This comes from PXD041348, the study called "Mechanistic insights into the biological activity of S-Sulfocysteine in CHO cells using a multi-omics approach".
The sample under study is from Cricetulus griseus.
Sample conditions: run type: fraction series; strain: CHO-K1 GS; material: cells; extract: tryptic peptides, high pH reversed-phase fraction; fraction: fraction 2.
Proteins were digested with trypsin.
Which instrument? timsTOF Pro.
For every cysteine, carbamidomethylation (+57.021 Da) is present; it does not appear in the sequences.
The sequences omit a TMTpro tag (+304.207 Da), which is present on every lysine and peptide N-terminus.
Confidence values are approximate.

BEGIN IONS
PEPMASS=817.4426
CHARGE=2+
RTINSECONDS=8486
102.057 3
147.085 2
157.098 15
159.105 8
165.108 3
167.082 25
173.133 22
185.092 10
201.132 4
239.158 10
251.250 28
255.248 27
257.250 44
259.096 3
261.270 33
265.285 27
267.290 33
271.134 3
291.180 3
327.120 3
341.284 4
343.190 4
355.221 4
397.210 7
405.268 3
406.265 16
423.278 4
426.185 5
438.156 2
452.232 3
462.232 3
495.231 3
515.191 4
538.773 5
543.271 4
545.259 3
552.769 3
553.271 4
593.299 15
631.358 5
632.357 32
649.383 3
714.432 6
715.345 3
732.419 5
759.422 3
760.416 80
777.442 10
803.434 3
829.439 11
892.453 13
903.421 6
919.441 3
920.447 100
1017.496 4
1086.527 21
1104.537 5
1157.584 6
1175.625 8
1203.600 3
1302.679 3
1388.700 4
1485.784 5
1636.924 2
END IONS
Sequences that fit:
  TPEQCPSVVSLL (0.99)
Modifications: only the fixed ones
Formula: C65[13C]7H121N15[15N]2O23S
Bonds covered: 8 of 11
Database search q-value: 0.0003
Observed mass: 1632.871 Da
Stretches of unproven order: P2-E3, S10-L12
Peak identities:
406.265 → b1
515.191 → int. PEQC
632.357 → b3
714.432 → y7
732.419 → a4
760.416 → b4
892.453 → a5
903.421 → b5-NH3
920.447 → b5
1017.496 → b6
1086.527 → b7-H2O
1104.537 → b7
1203.600 → b8
1302.679 → b9
1485.784 → b11-NH3